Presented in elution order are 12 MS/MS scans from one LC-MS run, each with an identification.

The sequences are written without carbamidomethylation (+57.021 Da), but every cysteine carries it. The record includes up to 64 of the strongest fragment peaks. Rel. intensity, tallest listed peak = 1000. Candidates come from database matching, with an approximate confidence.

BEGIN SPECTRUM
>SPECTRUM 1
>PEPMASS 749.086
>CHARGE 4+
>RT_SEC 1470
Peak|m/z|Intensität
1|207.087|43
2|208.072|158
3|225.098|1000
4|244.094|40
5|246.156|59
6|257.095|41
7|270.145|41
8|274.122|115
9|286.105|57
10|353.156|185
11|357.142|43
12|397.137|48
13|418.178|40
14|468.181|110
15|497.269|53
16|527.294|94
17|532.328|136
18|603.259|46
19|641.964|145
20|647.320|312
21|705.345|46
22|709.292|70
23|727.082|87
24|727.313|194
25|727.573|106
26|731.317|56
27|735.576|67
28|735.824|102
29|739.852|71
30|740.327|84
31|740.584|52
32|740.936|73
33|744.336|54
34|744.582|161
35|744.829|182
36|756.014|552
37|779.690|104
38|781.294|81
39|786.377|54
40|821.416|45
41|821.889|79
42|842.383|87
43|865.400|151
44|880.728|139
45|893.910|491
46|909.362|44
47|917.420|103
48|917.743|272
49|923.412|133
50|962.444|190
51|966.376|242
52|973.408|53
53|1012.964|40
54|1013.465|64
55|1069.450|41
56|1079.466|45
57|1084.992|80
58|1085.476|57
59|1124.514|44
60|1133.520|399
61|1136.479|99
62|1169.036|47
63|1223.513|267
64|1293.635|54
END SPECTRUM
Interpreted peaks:
527.29  y5
497.27  y8(2+)
1293.64  y11
647.32  y11(2+)
786.38  y13(2+)
821.89  y14(2+)
865.40  y15(2+)
893.91  y16(2+)
962.44  y17(2+)
641.96  y17(3+)
1012.96  y18(2+)
1084.99  y20(2+)
1133.52  y21(2+)
756.01  y21(3+)
1169.04  y22(2+)
779.69  y22(3+)
842.38  y24(3+)
880.73  y25(3+)
923.41  y26(3+)
727.08  y27(4+)
225.10  b2
353.16  b3
468.18  b4
1069.45  b11
1124.51  y21-H2O(2+)
207.09  b2-H2O
709.29  b7-H2O
744.34  precursor-H2O(4+)
744.58  precursor-NH3(4+)
244.09  internal-QD
270.15  internal-TAP
744.83  precursor-NH3(4+) 13C
1013.47  y18(2+) 13C
Rank 1: SHQDSTAPGSTHGSAYDGNEFYRPPTGR as its M+1 isotope (very strong, 99%)
Modified residues: none | Formula: C126H182N40O46 | Theoretical neutral mass: 2991.3132 Da | Matched intensity: 65% | Order taken from the database: S5-T6, G9-S10, Y16-D17, G18-E20, F21-R23, P24-R28

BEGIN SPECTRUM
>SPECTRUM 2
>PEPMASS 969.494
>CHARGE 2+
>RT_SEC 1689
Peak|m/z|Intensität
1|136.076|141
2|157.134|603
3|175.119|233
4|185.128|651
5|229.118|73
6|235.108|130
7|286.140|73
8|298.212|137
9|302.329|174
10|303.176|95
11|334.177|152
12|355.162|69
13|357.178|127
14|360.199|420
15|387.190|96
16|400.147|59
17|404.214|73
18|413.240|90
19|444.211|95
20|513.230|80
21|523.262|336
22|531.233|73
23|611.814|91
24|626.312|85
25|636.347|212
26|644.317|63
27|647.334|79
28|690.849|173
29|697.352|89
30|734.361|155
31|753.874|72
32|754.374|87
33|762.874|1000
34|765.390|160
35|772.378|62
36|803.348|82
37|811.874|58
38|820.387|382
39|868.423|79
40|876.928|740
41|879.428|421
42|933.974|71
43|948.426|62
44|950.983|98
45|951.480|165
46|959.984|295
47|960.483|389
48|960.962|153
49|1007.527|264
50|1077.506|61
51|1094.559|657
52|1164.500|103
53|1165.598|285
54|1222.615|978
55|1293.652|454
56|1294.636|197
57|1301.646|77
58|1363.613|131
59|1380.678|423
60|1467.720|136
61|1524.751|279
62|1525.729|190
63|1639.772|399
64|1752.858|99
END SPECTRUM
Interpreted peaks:
175.12  y1
303.18  y3
360.20  y4
523.26  y5
636.35  y6
765.39  y7
879.43  y8
1007.53  y9
1094.56  y10
1165.60  y11
1222.62  y12
611.81  y12(2+)
1293.65  y13
647.33  y13(2+)
1380.68  y14
690.85  y14(2+)
1467.72  y15
734.36  y15(2+)
1524.75  y16
762.87  y16(2+)
1639.77  y17
820.39  y17(2+)
1752.86  y18
876.93  y18(2+)
185.13  b2
298.21  b3
413.24  b4
644.32  b7
772.38  b9
1301.65  b14
753.87  y16-H2O(2+)
811.87  y17-NH3(2+)
868.42  y18-NH3(2+)
626.31  b7-H2O
697.35  b8-H2O
754.37  b9-H2O
157.13  a2
959.98  precursor-H2O(2+)
960.48  precursor-NH3(2+)
229.12  internal-LD
286.14  internal-LDG
334.18  internal-LYG
357.18  internal-NEL
136.08  immonium Y
Rank 1: AILDGSSAGASKNELYGGAR as its M+1 isotope (very strong, 99%)
Modified residues: none | Formula: C81H133N25O30 | Theoretical neutral mass: 1935.9650 Da | Matched intensity: 85% | Order taken from the database: A1-I2, G18-A19

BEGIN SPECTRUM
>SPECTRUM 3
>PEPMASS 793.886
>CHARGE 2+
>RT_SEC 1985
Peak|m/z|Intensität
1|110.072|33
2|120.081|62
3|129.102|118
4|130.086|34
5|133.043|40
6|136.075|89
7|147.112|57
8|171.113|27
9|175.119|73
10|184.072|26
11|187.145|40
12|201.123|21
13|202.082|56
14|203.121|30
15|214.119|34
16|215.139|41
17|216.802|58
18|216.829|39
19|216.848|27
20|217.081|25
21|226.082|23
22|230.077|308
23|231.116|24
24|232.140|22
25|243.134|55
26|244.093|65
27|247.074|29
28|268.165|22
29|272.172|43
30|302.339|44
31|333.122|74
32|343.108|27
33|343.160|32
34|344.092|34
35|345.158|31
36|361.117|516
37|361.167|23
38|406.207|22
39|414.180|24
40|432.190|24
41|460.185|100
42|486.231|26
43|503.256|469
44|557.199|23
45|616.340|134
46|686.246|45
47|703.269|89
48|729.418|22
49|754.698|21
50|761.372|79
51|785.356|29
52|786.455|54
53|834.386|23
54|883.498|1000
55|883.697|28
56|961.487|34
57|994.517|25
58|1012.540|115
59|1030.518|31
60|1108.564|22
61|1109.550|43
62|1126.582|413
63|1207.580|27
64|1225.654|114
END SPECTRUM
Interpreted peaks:
175.12  y1
232.14  y2
406.21  y4
503.26  y5
616.34  y6
729.42  y7
883.50  y9
1012.54  y10
1126.58  y11
1225.65  y12
230.08  b2
361.12  b3
460.19  b4
703.27  b6
486.23  y5-NH3
1108.56  y11-H2O
1109.55  y11-NH3
343.11  b3-H2O
344.09  b3-NH3
557.20  b5-NH3
686.25  b6-NH3
202.08  a2
333.12  a3
432.19  a4
171.11  internal-GL
203.12  internal-MV-CO
214.12  internal-VN
226.08  internal-NE-H2O
231.12  internal-MV
244.09  internal-NE
247.07  internal-DM
268.17  internal-PGL
343.16  internal-VNE
345.16  internal-MVN
Rank 1: NDMVNEPGLLPSSGR as its M+1 isotope (very strong, 99%)
Modified residues: none | Formula: C65H108N20O24S | Theoretical neutral mass: 1584.7566 Da | Matched intensity: 77% | Order taken from the database: N1-D2, P7-G8

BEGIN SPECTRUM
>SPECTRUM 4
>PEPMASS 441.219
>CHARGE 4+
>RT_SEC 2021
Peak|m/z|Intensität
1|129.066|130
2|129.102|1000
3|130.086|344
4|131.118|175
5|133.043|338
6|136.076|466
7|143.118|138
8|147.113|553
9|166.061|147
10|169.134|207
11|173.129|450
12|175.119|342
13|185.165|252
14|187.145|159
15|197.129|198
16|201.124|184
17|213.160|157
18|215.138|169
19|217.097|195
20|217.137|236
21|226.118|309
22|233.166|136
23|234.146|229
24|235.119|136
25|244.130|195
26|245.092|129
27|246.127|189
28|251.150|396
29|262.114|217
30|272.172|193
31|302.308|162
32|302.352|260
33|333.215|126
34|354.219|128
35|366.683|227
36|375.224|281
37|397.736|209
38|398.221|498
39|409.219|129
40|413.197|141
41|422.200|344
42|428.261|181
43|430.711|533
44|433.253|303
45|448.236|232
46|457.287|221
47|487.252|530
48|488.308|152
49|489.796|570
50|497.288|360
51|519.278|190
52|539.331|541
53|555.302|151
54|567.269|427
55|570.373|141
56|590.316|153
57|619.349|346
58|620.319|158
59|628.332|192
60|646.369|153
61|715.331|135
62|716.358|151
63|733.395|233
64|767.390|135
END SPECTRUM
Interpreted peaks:
175.12  y1
272.17  y2
366.68  y6(2+)
430.71  y7(2+)
487.25  y8(2+)
567.27  y9(2+)
422.20  y10(3+)
251.15  b2
398.22  b3
497.29  b4
628.33  b5
555.30  y5-NH3
715.33  y6-NH3
133.04  immonium C(cam)
Rank 1: LHFVMCLQCGSRPR as its M+1 isotope (very strong, 99%)
Modified residues: only the fixed ones | Formula: C74H121N25O19S3 | Theoretical neutral mass: 1759.8433 Da | Matched intensity: 28% | Order taken from the database: L1-H2, C9-R12

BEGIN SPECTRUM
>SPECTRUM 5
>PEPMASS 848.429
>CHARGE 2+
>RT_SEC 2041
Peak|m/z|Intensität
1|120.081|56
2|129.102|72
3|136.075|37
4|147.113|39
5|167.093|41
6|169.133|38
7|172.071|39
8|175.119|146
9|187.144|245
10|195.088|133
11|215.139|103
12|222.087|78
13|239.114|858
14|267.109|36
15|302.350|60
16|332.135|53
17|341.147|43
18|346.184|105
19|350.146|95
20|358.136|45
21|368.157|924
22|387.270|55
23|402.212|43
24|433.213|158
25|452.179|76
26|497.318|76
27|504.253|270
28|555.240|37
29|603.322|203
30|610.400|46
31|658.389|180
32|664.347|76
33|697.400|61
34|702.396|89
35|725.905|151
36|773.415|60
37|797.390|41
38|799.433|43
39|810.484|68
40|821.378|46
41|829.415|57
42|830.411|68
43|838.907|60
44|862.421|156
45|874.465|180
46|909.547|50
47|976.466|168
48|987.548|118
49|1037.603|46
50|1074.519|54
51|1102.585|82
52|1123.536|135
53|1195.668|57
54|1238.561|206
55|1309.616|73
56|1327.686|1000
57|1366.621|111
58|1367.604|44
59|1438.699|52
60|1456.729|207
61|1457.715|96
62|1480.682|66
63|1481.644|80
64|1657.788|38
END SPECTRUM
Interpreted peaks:
175.12  y1
387.27  y3
658.39  y6
773.42  y7
874.47  y8
987.55  y9
1102.59  y10
1327.69  y12
664.35  y12(2+)
1456.73  y13
797.39  y14(2+)
239.11  b2
368.16  b3
821.38  b7
350.15  b3-H2O
187.14  internal-IT-CO
215.14  internal-IT
267.11  internal-HE
341.15  internal-PQD
Rank 1: THEPQDITDAAELVR as its M+1 isotope (strong, 90%)
Modified residues: none | Formula: C71H115N21O27 | Theoretical neutral mass: 1693.8271 Da | Matched intensity: 55% | Order taken from the database: P4-Q5, A10-E12, L13-V14

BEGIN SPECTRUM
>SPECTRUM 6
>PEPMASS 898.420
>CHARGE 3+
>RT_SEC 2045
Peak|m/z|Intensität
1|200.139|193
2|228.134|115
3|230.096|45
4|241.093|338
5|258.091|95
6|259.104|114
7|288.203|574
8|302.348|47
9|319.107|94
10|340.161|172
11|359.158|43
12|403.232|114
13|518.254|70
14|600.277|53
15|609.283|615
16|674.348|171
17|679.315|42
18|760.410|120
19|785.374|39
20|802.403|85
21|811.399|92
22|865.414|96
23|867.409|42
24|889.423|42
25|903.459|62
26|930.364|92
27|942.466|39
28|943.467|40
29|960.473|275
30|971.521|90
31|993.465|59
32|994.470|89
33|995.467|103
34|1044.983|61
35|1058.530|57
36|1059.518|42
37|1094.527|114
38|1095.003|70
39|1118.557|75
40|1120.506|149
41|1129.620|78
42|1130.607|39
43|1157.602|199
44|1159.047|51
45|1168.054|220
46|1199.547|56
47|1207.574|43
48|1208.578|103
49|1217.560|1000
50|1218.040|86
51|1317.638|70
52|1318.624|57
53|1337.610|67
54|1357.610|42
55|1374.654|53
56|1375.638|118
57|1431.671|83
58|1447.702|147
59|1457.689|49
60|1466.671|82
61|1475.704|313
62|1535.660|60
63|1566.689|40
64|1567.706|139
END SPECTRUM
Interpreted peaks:
288.20  y2
403.23  y3
518.25  y4
674.35  y6
802.40  y7
903.46  y8
960.47  y9
1120.51  y10
1217.56  y11
609.28  y11(2+)
1318.62  y12
1375.64  y13
1535.66  y14
1044.98  y19(2+)
1094.53  y20(2+)
1168.05  y21(2+)
259.10  b3
760.41  b7
971.52  b9
1058.53  b10
1157.60  b11
1317.64  b12
1374.65  b13
1475.70  b14
785.37  y7-NH3
942.47  y9-H2O
1199.55  y11-H2O
600.28  y11-H2O(2+)
1159.05  y21-H2O(2+)
1208.58  y22-H2O(2+)
241.09  b3-H2O
340.16  b4-H2O
679.32  b13-NH3(2+)
1457.69  b14-H2O
1129.62  a11
230.10  internal-PC-CO
258.09  internal-PC
319.11  internal-CGT
943.47  y9-H2O 13C
Rank 1: NGSVFVRPNSVCGTPCGTQGVDDLR as its M+1 isotope (very strong, 99%)
Modified residues: only the fixed ones | Formula: C110H178N36O39S2 | Theoretical neutral mass: 2691.2493 Da | Matched intensity: 75% | Order taken from the database: N1-S3, P8-N9, G20-V21, L24-R25

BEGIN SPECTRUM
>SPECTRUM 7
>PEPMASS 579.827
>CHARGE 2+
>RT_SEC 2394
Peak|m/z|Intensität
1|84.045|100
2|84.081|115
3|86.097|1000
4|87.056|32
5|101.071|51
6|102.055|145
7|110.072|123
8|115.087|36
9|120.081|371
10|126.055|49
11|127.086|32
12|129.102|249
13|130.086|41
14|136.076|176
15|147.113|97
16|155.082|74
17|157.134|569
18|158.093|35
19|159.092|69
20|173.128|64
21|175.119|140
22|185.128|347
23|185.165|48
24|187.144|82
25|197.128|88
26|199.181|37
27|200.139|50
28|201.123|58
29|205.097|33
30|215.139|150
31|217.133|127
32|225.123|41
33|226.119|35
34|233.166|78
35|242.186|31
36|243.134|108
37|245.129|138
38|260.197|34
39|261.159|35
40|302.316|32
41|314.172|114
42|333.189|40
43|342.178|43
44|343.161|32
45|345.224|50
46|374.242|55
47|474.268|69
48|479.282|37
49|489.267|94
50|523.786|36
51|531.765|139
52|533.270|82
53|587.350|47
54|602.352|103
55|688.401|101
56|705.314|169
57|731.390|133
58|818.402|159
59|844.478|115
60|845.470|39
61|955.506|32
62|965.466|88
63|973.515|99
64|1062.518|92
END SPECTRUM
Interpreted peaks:
147.11  y1
260.20  y2
374.24  y3
489.27  y4
602.35  y5
731.39  y6
844.48  y7
973.52  y8
185.13  b2
314.17  b3
129.10  y1-H2O
130.09  y1-NH3
242.19  y2-H2O
955.51  y8-H2O
157.13  a2
343.16  internal-IDN
84.05  immonium E-H2O
84.08  immonium K-NH3
86.10  immonium L/I
87.06  immonium N
102.06  immonium E
Rank 1: ALELEIDNLK as its M+1 isotope (very strong, 99%)
Modified residues: none | Formula: C51H88N12O18 | Theoretical neutral mass: 1156.6340 Da | Matched intensity: 50% | Order taken from the database: A1-L2

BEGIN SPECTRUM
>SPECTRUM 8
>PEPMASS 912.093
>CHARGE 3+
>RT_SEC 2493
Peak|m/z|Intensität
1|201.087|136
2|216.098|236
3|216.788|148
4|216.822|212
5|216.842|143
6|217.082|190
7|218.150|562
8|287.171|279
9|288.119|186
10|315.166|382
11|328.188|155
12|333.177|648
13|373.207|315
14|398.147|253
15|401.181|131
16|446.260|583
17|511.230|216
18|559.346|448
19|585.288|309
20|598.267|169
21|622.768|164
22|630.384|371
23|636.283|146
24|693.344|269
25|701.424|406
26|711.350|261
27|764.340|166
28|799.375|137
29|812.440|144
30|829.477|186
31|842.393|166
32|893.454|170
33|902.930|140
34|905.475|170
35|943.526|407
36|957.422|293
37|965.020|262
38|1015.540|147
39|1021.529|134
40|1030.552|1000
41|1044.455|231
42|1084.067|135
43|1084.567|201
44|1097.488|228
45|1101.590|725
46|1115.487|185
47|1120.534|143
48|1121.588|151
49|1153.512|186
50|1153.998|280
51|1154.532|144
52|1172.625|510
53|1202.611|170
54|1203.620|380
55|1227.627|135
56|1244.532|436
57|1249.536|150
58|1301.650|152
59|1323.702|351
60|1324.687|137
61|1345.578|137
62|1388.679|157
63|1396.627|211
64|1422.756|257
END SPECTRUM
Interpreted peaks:
218.15  y2
333.18  y3
446.26  y4
559.35  y5
630.38  y6
701.42  y7
829.48  y8
943.53  y9
1030.55  y10
1101.59  y11
1172.63  y12
398.15  b3
511.23  b4
598.27  b5
711.35  b6
842.39  b7
957.42  b8
1044.46  b9
1115.49  b10
1244.53  b11
622.77  b11(2+)
1345.58  b12
315.17  y3-H2O
812.44  y8-NH3
1084.57  y11-NH3
693.34  b6-H2O
1097.49  b10-H2O
201.09  internal-AE
217.08  internal-SE
288.12  internal-SAE
401.18  internal-ASNQ
Rank 1: MEHLSIMDSAETSEAASNQAALLDAK as its M+1 isotope (very strong, 99%)
Modified residues: none | Formula: C112H185N31O44S2 | Theoretical neutral mass: 2732.2633 Da | Matched intensity: 61% | Order taken from the database: M1-H3, S13-E14, A25-K26

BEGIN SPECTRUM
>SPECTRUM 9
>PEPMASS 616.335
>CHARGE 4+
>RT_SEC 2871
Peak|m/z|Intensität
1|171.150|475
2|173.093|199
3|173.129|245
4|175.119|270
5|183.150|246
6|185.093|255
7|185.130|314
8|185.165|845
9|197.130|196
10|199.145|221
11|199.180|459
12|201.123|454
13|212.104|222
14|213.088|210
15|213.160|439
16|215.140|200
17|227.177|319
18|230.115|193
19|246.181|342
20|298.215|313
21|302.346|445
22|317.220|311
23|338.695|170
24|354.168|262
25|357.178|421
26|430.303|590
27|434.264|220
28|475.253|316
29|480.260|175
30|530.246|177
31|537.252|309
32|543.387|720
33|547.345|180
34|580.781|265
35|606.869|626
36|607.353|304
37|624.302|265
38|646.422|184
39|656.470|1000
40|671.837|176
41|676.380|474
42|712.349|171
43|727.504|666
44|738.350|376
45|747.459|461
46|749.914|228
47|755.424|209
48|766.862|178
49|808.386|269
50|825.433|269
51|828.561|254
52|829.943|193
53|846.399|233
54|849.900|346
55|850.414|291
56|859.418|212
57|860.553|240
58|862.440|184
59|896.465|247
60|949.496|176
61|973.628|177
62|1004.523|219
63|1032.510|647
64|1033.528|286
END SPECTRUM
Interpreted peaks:
246.18  y2
317.22  y3
430.30  y4
543.39  y5
656.47  y6
727.50  y7
828.56  y8
213.16  b2
1032.51  b9
580.78  b10(2+)
624.30  b11(2+)
738.35  b13(2+)
766.86  b14(2+)
671.84  b12-H2O(2+)
808.39  b15-H2O(2+)
185.17  a2
298.22  internal-ALI
Rank 1: VLLDHEHGMQSLDGTTALILAVK as its M+1 isotope (very strong, 99%)
Modified residues: none | Formula: C108H181N29O34S | Theoretical neutral mass: 2460.3046 Da | Matched intensity: 37% | Order taken from the database: V1-L2, L3-M9, L12-D13, V22-K23

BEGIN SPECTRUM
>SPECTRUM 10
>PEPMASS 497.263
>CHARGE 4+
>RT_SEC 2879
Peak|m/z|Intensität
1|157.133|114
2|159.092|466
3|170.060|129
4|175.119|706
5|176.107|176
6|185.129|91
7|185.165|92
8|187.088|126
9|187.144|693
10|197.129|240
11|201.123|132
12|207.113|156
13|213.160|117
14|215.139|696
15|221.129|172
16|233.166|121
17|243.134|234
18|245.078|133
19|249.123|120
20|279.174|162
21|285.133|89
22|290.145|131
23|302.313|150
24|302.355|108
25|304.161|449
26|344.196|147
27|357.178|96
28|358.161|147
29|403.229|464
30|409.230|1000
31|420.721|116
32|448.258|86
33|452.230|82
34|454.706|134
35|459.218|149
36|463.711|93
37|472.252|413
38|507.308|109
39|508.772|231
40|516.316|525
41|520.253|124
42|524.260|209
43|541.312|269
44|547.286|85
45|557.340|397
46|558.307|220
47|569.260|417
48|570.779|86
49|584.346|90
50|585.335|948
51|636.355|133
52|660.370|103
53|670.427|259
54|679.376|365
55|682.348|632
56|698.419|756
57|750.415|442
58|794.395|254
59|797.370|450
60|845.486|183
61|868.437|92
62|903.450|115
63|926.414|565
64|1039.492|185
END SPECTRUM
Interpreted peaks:
175.12  y1
409.23  y3
569.26  y4
285.13  y4(2+)
682.35  y5
797.37  y6
926.41  y7
463.71  y7(2+)
1039.49  y8
520.25  y8(2+)
570.78  y9(2+)
472.25  b4
585.34  b5
698.42  b6
845.49  b7
454.71  y7-H2O(2+)
557.34  a5
670.43  a6
358.16  internal-LED
Rank 1: VRDTILFTLEDLCPHR as its M+1 isotope (very strong, 99%)
Modified residues: only the fixed ones | Formula: C87H141N25O26S | Theoretical neutral mass: 1984.0200 Da | Matched intensity: 45% | Order taken from the database: V1-T4, P14-H15

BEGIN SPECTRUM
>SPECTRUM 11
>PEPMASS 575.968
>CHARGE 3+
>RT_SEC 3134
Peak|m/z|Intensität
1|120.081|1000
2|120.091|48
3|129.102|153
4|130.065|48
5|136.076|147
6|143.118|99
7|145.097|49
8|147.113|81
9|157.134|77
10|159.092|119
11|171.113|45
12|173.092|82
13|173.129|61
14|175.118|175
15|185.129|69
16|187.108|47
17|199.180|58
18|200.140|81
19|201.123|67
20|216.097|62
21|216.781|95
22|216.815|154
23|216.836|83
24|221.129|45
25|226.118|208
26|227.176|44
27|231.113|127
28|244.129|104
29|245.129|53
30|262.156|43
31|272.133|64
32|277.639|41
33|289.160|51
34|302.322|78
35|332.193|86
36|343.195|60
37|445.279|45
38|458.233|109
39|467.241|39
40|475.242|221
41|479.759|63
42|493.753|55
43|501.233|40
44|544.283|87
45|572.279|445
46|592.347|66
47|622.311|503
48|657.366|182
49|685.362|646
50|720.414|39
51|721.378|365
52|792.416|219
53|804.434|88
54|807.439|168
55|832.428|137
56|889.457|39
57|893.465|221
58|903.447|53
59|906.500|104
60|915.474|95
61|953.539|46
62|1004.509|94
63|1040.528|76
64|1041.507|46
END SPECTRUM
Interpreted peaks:
175.12  y1
289.16  y2
475.24  y3
622.31  y4
721.38  y5
792.42  y6
893.47  y7
1040.53  y8
272.13  b2
501.23  b5
572.28  b6
685.36  b7
832.43  b8
467.24  b9(2+)
1004.51  b10
277.64  b6-H2O(2+)
915.47  b9-H2O
458.23  b9-H2O(2+)
493.75  b10-H2O(2+)
544.28  a6
657.37  a7
804.43  a8
143.12  internal-AV-CO
145.10  internal-AT-CO
157.13  internal-AL-CO
171.11  internal-AV
173.09  internal-AT
185.13  internal-AL
226.12  internal-ATA-H2O
244.13  internal-ATA
332.19  internal-ALF
120.08  immonium F
159.09  immonium W
Rank 1: RDGATALFTAVFWNR as its M+1 isotope (very strong, 99%)
Modified residues: none | Formula: C79H117N23O21 | Theoretical neutral mass: 1723.8794 Da | Matched intensity: 72% | Order taken from the database: R1-D2, G3-T5

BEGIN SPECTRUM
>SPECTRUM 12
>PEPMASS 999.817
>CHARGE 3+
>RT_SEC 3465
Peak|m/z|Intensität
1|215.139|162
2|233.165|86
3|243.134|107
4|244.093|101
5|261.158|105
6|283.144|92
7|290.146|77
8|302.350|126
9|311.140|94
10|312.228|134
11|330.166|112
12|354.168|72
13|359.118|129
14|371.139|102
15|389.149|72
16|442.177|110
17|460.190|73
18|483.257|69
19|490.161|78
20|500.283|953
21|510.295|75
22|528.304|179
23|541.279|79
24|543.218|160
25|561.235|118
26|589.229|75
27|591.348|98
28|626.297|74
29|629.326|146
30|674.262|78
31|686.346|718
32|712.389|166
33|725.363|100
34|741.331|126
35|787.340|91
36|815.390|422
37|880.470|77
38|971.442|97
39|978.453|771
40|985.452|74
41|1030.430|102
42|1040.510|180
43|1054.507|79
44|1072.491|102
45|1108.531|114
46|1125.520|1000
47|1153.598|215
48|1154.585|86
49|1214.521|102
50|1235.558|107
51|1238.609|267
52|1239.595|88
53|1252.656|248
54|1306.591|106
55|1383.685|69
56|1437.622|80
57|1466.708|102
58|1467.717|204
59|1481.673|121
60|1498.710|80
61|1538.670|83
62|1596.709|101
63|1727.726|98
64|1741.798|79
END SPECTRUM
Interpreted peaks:
290.15  y2
500.28  y4
629.33  y5
686.35  y6
815.39  y7
978.45  y8
1125.52  y9
1238.61  y10
1481.67  y13
1596.71  y14
312.23  b3
528.30  b5
712.39  b7
880.47  b9
1040.51  b10
1153.60  b11
1252.66  b12
483.26  y4-NH3
510.30  b5-H2O
215.14  internal-LT
233.17  internal-IF-CO
243.13  internal-EI
244.09  internal-GGE
261.16  internal-IF
283.14  internal-FY-CO
311.14  internal-FY
330.17  internal-LTD
359.12  internal-DGGE
541.28  internal-PACIV
626.30  internal-PSPACI
Rank 1: VVLTDPSPACIVM[+15.9949]DGGEIFYEGEPIDR as its M+2 isotope (strong, 90%)
Modified residues: oxidation on M13 | Formula: C131H203N31O45S2 | Theoretical neutral mass: 2994.3991 Da | Matched intensity: 68% | Order taken from the database: V1-L3, T4-D5, P6-S7, P8-A9, G15-E17, P24-I25, D26-R27

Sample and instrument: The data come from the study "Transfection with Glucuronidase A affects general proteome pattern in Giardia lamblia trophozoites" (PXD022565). This one is from Giardia duodenalis assemblage B. Experimental condition: strain: WBC6; material: trophozoites; genotype: wild type (untransfected); medium: modified TYI-S-33. Peptides were produced with trypsin as the protease. Acquired on Q Exactive HF with HCD.